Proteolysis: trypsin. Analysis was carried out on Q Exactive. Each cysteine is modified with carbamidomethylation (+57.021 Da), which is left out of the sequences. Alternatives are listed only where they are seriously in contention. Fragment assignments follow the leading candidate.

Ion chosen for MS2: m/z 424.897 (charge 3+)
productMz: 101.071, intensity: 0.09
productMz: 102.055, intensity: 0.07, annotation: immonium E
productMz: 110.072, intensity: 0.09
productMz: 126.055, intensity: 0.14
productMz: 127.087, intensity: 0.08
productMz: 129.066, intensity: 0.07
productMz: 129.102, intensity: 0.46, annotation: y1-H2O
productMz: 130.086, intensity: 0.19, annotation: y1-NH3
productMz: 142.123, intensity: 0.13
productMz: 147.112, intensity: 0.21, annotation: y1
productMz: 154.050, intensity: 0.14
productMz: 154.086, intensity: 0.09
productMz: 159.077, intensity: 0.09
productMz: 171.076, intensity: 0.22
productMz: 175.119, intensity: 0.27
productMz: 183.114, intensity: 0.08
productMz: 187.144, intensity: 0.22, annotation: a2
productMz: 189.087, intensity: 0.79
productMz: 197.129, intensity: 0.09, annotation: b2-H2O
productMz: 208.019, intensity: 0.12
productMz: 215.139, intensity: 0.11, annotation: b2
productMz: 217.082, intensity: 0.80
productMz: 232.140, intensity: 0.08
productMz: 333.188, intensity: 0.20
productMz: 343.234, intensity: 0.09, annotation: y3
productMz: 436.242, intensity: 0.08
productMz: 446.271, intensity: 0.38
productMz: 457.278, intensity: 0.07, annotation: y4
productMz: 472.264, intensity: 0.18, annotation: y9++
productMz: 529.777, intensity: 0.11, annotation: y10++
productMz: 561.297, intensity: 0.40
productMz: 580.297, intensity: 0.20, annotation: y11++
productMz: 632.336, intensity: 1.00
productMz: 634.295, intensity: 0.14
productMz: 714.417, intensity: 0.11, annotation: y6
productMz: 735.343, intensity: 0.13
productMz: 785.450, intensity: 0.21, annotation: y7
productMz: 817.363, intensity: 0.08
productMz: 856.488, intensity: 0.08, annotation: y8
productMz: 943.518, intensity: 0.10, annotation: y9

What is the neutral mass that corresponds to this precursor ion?
A neutral mass of 1271.669 Da follows from (m/z − 1.00728) × 3.

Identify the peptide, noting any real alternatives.
ITDSAAEKNPVK (99%)

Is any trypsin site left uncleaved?
Uncut after K8; total 1.

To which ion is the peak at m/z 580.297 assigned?
m/z 580.297 is due to y11++, that is, the last 11 residues (TDSAAEKNPVK), charge 2+.

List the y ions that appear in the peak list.
y1, y3, y4, y6, y7, y8, y9, y10 and y11.